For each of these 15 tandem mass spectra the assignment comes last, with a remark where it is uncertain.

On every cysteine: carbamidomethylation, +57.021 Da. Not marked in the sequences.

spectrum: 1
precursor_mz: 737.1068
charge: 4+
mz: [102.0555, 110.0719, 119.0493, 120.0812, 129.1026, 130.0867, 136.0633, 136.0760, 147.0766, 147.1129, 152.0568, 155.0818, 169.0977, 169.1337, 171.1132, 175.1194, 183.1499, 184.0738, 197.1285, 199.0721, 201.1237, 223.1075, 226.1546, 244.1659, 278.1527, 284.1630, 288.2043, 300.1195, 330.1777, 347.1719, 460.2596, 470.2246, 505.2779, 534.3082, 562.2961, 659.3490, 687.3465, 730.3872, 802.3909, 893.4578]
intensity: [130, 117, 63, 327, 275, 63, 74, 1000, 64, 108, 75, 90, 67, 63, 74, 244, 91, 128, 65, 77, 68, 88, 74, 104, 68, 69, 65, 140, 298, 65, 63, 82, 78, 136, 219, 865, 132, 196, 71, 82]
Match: no reliable match

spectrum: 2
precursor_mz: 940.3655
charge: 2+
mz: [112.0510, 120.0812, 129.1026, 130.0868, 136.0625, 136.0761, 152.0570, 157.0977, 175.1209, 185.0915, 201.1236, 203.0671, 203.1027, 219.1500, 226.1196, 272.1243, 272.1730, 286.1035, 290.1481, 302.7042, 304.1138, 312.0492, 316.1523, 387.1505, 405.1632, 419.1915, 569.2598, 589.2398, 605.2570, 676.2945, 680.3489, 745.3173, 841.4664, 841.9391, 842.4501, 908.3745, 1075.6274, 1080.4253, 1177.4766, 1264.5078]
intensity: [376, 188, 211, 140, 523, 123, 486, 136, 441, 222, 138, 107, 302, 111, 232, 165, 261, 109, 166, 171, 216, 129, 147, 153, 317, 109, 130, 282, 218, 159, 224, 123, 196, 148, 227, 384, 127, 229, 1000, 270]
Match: TTSDLSPGDYS(+79.97)AGEEDR
ID confidence: 0.99
PTMs: phosphorylation on S11
Molecular formula: C72H111N20O37P
Fragment ions: {"136.08": "imm(Y)", "175.12": "y1+", "185.09": "b2-H2O+", "201.12": "internal LS", "203.07": "internal SD", "203.10": "b2+", "272.12": "b3-H2O+", "286.10": "internal TSD-H2O", "290.15": "y2+", "304.11": "internal TSD", "316.15": "internal SDL", "387.15": "b4-H2O+", "405.16": "b4+", "419.19": "y3+", "589.24": "y11-H3PO4++", "605.26": "y5+", "676.29": "y6+", "745.32": "y7-H3PO4+", "908.37": "y8-H3PO4+", "1080.43": "y10-H3PO4+", "1264.51": "y12-H3PO4+"}

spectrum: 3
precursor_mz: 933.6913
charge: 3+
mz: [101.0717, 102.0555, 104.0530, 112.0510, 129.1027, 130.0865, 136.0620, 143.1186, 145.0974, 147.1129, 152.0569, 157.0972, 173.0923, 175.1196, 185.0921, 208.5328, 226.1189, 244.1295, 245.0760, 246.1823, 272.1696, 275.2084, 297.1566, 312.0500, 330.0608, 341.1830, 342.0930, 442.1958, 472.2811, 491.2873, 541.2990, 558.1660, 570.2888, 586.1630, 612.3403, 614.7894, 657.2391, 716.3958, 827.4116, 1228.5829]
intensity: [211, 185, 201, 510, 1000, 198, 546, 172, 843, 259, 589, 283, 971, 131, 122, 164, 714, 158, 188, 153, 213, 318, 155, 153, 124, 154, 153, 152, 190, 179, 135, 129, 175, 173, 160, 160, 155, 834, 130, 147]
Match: no confident match

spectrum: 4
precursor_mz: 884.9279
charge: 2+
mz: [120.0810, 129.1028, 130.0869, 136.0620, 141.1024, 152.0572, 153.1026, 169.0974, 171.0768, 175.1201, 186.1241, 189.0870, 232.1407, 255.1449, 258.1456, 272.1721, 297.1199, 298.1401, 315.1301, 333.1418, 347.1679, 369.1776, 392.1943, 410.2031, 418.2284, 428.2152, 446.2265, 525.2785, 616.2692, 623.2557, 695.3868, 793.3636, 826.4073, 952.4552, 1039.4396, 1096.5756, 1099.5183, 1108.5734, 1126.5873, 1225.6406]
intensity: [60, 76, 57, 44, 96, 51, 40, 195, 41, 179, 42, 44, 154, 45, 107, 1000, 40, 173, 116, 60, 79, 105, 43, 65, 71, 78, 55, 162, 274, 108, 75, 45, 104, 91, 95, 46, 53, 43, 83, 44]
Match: unassigned

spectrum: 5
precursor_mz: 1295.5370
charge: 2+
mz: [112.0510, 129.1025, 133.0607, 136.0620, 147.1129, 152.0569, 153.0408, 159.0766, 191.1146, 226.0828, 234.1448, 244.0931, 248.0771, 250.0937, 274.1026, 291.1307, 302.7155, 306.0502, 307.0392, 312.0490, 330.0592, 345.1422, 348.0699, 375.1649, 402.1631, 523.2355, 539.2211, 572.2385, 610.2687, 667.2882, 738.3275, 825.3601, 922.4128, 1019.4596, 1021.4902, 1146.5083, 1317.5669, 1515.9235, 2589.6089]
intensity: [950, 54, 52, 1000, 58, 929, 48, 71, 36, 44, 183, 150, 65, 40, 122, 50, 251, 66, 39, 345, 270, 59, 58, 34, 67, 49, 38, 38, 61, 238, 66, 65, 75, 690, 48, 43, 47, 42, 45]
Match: unassigned

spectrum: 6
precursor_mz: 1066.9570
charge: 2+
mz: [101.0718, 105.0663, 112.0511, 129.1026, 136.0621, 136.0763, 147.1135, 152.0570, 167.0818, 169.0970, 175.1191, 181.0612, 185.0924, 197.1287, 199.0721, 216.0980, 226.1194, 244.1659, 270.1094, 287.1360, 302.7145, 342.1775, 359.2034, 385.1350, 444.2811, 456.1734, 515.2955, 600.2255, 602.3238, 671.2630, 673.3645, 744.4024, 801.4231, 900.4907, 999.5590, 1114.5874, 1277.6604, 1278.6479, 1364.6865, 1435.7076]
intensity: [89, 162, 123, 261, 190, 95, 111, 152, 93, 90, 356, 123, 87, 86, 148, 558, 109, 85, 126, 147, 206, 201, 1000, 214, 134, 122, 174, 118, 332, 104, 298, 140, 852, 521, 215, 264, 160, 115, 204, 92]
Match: SQADS(+79.97)EASYDVVGAASGVPSR
ID confidence: 0.98
PTMs: phosphorylation on S5
Molecular formula: C84H134N25O38P
Fragment ions: {"101.07": "imm(Q)", "136.08": "imm(Y)", "167.08": "internal PS-H2O", "175.12": "y1+", "185.09": "internal PS", "197.13": "internal VP", "199.07": "b2-NH3+", "216.10": "b2+", "270.11": "b3-NH3+", "287.14": "b3+", "342.18": "y3-NH3+", "359.20": "y3+", "385.14": "b4-NH3+", "515.30": "y5+", "600.23": "b6-H3PO4+", "602.32": "y6+", "671.26": "b7-H3PO4+", "673.36": "y7+", "744.40": "y8+", "801.42": "y9+", "900.49": "y10+", "999.56": "y11+", "1114.59": "y12+", "1277.66": "y13+", "1278.65": "y13+ iso1", "1364.69": "y14+", "1435.71": "y15+"}

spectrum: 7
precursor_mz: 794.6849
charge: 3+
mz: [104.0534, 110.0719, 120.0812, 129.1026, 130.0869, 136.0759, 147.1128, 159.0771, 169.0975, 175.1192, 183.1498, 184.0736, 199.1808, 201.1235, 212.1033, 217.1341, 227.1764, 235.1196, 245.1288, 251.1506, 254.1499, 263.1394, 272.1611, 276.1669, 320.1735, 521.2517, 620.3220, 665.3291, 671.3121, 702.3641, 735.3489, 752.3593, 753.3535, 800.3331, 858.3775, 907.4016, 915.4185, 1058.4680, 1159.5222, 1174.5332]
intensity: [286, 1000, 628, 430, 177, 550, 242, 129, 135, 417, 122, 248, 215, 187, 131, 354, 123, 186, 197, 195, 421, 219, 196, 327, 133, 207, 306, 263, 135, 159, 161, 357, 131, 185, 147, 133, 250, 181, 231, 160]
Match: not identified

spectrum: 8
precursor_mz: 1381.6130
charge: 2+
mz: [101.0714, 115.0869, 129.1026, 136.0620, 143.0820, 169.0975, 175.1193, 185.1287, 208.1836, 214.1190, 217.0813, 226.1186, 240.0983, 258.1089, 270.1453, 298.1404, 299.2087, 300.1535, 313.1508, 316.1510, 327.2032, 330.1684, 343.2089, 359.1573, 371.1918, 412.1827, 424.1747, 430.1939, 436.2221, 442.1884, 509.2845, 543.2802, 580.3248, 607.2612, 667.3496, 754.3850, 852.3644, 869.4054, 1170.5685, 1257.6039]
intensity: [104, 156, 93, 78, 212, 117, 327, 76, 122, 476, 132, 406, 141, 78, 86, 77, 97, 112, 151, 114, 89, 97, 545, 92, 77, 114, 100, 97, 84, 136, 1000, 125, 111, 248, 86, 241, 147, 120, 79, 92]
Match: AAALDTPQSESSTFSSTLDSSAPS(+79.97)PAR isolated at M+1
ID confidence: 0.99
PTMs: phosphorylation on S24
Molecular formula: C111H178N31O49P
Fragment ions: {"101.07": "imm(Q)", "115.09": "a2+", "143.08": "b2+", "169.10": "internal AP", "175.12": "y1+", "185.13": "internal AL", "214.12": "b3+", "217.08": "internal DT", "226.12": "internal PQ", "298.14": "internal LDS-H2O", "299.21": "a4+", "300.15": "internal ALD", "313.15": "internal PQS", "316.15": "internal LDS", "327.20": "b4+", "330.17": "internal LDT", "343.21": "y3+", "371.19": "internal AALD", "442.19": "internal DTPQ", "509.28": "y5-H3PO4+", "543.28": "b6+", "580.32": "y6-H3PO4+", "607.26": "y5+", "667.35": "y7-H3PO4+", "754.39": "y8-H3PO4+", "852.36": "y8+", "869.41": "y9-H3PO4+", "1170.57": "y12-H3PO4+", "1257.60": "y13-H3PO4+"}

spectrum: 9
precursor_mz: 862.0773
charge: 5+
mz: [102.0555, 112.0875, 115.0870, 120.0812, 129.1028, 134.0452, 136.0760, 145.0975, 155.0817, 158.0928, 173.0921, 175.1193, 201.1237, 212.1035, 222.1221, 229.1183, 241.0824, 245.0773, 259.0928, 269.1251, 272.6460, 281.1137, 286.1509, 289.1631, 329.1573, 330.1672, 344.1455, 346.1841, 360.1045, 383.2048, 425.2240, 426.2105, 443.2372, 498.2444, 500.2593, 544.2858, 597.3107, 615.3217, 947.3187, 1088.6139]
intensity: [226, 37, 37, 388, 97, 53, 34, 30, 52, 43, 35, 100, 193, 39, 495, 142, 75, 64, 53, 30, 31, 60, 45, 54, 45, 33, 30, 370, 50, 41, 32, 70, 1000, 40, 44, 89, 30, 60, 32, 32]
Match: no confident match

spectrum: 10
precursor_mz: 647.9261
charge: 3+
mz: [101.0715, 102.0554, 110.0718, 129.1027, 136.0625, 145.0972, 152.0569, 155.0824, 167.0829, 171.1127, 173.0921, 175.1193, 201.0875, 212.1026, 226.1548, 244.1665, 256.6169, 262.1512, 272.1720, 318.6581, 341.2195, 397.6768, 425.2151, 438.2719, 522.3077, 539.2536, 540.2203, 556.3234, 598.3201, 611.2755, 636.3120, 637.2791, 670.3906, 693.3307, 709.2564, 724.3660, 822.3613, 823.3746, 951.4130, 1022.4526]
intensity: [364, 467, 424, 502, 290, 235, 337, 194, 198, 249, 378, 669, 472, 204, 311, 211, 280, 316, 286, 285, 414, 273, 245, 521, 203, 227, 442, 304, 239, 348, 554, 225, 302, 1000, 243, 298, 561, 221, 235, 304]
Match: SDS(+79.97)KAS(+79.97)AIAEEGPNYSR
ID confidence: 0.40
Not ruled out: S(+79.97)DSKAS(+79.97)AIAEEGPNYSR (0.30); S(+79.97)DS(+79.97)KASAIAEEGPNYSR (0.25)
The doubt is over which residue is modified.
Fragment ions, assuming the first: {"102.06": "imm(E)", "175.12": "y1+", "262.15": "y2+", "318.66": "y5++", "425.22": "y3+", "539.25": "y4+", "636.31": "y5+", "693.33": "y6+", "709.26": "b7-H3PO4+", "822.36": "y7+", "823.37": "y7+ iso1", "951.41": "y8+", "1022.45": "y9+"}

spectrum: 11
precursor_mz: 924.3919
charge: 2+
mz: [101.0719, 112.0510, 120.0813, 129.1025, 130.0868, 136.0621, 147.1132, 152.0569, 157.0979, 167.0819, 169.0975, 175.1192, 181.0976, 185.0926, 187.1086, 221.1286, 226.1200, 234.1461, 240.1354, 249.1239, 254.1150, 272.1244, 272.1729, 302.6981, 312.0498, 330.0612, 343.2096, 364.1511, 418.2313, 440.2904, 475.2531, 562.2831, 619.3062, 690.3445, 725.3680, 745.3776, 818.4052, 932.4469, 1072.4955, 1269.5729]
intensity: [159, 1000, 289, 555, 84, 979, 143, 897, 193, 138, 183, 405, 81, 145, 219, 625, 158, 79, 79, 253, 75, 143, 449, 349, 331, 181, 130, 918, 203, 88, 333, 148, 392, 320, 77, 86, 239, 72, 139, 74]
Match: TFDVGASS(+79.97)ANGAAGSGPSSK
ID confidence: 0.80
Not ruled out: TFDVGAS(+79.97)SANGAAGSGPSSK (0.20)
The doubt is over which residue is modified.
Fragment ions, assuming the first: {"120.08": "imm(F)", "129.10": "y1-H2O+", "130.09": "y1-NH3+", "147.11": "y1+", "221.13": "a2+", "234.15": "y2+", "249.12": "b2+", "272.12": "internal DVG", "364.15": "b3+", "418.23": "y4+", "475.25": "y5+", "562.28": "y6+", "619.31": "y7+", "690.34": "y8+", "818.41": "y10+", "932.45": "y11+"}

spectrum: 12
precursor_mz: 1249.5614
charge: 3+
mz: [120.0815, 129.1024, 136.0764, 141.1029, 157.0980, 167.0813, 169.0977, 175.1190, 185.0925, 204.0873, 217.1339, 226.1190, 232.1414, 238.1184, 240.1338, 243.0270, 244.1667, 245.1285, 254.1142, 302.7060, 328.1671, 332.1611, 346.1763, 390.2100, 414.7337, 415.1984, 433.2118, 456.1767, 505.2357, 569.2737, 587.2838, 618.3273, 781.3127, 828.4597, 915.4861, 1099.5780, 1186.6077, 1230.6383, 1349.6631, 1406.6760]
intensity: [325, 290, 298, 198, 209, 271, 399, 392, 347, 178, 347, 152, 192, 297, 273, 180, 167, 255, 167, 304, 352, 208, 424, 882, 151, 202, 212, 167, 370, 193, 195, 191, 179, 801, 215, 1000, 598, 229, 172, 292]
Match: no confident match

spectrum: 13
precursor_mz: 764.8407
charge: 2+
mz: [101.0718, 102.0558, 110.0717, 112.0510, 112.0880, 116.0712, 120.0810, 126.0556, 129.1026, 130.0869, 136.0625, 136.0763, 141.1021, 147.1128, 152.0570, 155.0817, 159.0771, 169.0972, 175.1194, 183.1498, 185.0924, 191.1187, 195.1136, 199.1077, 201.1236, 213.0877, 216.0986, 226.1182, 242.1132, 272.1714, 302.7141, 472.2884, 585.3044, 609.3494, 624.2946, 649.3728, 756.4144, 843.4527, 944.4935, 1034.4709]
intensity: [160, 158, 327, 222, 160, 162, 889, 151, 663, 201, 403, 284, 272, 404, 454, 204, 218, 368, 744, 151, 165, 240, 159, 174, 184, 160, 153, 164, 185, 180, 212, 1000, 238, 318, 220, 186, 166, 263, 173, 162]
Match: ASTGST(+79.97)TSFHPLSR
ID confidence: 0.35
Not ruled out: AST(+79.97)GSTTSFHPLSR (0.30); ASTGS(+79.97)TTSFHPLSR (0.25)
The doubt is over which residue is modified.
Fragment ions, assuming the first: {"110.07": "imm(H)", "112.09": "imm(R-NH3)", "120.08": "imm(F)", "159.08": "b2+", "175.12": "y1+", "201.12": "internal LS", "242.11": "b3-H2O+", "472.29": "y4+", "609.35": "y5+", "756.41": "y6+", "843.45": "y7+", "944.49": "y8+"}

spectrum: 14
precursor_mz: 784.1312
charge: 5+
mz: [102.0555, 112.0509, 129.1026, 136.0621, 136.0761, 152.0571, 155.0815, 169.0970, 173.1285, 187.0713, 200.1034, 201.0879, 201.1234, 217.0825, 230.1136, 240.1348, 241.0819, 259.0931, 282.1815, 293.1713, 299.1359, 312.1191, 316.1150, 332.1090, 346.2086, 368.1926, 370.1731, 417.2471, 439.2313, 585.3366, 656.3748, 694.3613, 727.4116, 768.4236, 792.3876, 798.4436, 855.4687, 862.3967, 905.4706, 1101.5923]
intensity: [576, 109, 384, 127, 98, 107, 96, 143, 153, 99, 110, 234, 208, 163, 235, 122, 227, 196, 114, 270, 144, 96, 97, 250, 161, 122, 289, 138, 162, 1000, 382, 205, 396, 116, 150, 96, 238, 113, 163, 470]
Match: no reliable match

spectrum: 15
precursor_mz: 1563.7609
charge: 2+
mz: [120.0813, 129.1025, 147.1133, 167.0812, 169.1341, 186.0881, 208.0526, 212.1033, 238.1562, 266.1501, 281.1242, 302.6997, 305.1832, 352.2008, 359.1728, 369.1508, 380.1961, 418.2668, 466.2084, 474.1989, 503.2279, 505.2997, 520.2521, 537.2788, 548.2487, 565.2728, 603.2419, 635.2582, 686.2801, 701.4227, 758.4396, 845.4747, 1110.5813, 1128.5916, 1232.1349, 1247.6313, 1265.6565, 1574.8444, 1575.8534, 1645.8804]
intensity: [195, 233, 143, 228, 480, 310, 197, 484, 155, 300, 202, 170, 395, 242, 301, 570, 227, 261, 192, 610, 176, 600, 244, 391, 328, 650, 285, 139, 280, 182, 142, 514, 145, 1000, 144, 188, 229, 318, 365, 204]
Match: unknown

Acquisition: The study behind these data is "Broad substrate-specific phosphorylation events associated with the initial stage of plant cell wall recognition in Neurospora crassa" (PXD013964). Sample: Neurospora crassa. Spectrometer: Q Exactive.